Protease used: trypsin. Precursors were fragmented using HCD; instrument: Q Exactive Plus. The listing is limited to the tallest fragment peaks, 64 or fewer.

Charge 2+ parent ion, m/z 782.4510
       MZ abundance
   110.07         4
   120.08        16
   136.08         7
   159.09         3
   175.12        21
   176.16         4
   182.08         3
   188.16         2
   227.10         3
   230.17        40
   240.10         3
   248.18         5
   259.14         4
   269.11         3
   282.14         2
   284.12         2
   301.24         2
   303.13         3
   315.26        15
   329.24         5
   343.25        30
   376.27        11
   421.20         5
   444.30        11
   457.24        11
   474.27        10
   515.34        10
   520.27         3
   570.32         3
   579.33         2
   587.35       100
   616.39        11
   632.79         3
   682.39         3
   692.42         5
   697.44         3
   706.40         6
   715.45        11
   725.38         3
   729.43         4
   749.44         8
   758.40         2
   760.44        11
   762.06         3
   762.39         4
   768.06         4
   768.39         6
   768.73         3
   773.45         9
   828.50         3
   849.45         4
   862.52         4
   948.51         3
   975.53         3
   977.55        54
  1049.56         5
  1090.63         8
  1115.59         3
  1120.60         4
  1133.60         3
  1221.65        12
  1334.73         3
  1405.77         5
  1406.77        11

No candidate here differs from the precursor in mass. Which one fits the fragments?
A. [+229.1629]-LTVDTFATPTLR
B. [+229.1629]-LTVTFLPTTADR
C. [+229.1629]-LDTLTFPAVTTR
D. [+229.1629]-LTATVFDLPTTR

(D)
How many b and y ions does each candidate match? 7 for A, 5 for B, 4 for C and 16 for D.

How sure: firm
Interpreted peaks:
y5: 587.35
b7: 977.55
whole tag: 230.17
b1: 343.25
y1: 175.12
imm(F): 120.08
a1: 315.26
y11: 1221.65
b4: 616.39
b2: 444.30
y4-NH3: 457.24
b5: 715.45
b3: 515.34
y4: 474.27
precursor-H2O 2+: 773.45
b8: 1090.63
y9: 1049.56
y10: 1120.60
y2-NH3: 259.14
y7: 849.45
b6: 862.52
b5-H2O: 697.44
y5-NH3: 570.32
y8: 948.51